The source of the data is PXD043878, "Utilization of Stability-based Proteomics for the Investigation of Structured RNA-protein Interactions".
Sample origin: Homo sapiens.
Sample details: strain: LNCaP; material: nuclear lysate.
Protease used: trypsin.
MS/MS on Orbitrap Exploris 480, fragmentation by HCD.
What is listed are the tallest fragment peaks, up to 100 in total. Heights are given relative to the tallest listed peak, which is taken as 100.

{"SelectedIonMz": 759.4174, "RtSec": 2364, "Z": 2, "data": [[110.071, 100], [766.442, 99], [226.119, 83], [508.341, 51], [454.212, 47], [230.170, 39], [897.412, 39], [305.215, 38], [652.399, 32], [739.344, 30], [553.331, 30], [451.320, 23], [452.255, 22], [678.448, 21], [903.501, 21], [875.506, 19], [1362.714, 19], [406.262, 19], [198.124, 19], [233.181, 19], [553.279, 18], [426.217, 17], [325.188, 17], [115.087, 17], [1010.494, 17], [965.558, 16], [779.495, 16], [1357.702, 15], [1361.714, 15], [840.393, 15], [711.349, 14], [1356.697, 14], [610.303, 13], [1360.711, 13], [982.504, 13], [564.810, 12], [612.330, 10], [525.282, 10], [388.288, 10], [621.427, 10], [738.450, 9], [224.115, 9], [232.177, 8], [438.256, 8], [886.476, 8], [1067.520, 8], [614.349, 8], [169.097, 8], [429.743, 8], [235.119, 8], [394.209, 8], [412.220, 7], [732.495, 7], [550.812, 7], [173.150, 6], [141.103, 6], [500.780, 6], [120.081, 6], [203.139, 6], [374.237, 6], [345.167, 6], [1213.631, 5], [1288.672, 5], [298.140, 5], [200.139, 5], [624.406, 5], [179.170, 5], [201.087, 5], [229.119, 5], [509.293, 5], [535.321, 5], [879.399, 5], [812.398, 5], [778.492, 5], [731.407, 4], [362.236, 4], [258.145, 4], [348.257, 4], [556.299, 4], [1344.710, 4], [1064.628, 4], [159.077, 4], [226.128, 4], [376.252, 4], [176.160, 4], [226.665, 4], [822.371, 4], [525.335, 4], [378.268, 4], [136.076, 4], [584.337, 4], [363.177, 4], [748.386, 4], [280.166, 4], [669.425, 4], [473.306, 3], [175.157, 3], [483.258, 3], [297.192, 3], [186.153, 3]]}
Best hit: [+304.2071]-C[+45.9877]VGETGIGK[+304.2071] - fair / [+304.2071]-C[+45.9877]VGETGLGK[+304.2071] - speculative
Leucine and isoleucine cannot be told apart here.
Annotated peaks, assuming the first: y(1) 451.320, y(2) 508.341, y(3) 621.427, y(4) 678.448, y(5) 779.495, y(7) 965.558, y(8) 1064.628, b(1) 454.212, b(2) 553.279, b(3) 610.303, b(4) 739.344, b(5) 840.393, b(6) 897.412, b(7) 1010.494, b(8) 1067.520, b(6)-H2O 879.399, a(1) 426.217, a(2) 525.282, a(4) 711.349, a(5) 812.398, a(7) 982.504, intact tag 305.215